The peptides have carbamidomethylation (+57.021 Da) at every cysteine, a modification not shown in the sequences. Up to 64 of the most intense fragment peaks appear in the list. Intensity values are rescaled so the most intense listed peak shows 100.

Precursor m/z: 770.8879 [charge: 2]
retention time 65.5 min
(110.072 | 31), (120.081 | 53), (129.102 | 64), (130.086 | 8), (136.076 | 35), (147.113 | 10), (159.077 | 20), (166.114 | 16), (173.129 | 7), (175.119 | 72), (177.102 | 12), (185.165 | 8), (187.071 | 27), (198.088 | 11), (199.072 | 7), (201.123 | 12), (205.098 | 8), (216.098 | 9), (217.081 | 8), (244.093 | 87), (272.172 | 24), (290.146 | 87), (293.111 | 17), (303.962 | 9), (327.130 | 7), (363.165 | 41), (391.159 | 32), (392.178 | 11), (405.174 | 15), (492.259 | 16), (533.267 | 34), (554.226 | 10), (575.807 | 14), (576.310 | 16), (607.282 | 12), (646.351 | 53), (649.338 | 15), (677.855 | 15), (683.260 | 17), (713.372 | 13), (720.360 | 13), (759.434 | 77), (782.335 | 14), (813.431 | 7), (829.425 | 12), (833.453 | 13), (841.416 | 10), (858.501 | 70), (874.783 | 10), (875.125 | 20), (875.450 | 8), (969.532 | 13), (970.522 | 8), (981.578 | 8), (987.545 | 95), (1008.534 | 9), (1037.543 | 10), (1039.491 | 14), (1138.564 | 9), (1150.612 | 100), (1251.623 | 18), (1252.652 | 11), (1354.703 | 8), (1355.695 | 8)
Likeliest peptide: DAGFYEVILKDDR [99%]
Mods: none | Molecular formula: C69H105N17O23 | Calculated mass: 1539.7569 Da | Error: +2.8 ppm | Intensity explained: 74% | Bonds covered: 12 of 12 | Neutral mass: 1539.761 Da | Order not shown by the fragments: none
What each peak is:
- imm(F), 120.081
- imm(Y), 136.076
- a2, 159.077
- y1, 175.119
- internal-GF-CO, 177.102
- b2, 187.071
- internal-GF, 205.098
- a3, 216.098
- b3, 244.093
- y2, 290.146
- internal-YE, 293.111
- a4, 363.165
- b4, 391.159
- internal-YEV, 392.178
- y3, 405.174
- y4, 533.267
- b5, 554.226
- y9++, 575.807
- y9++ M+1, 576.310
- y5, 646.351
- y10++, 649.338
- y11++, 677.855
- b6, 683.260
- y12++, 713.372
- y6, 759.434
- b7, 782.335
- y7, 858.501
- y8-H2O, 969.532
- y8-NH3, 970.522
- y8, 987.545
- y9, 1150.612
- b11, 1251.623
- y11, 1354.703
- y11 M+1, 1355.695

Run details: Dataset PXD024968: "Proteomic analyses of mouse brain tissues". The sample is from Mus musculus. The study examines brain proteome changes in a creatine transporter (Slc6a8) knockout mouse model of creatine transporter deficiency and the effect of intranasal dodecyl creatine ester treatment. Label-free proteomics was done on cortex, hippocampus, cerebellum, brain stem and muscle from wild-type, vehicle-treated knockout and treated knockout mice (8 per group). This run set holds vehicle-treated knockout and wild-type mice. Proteolytic enzyme: trypsin. Spectra were recorded on Q Exactive HF using HCD fragmentation.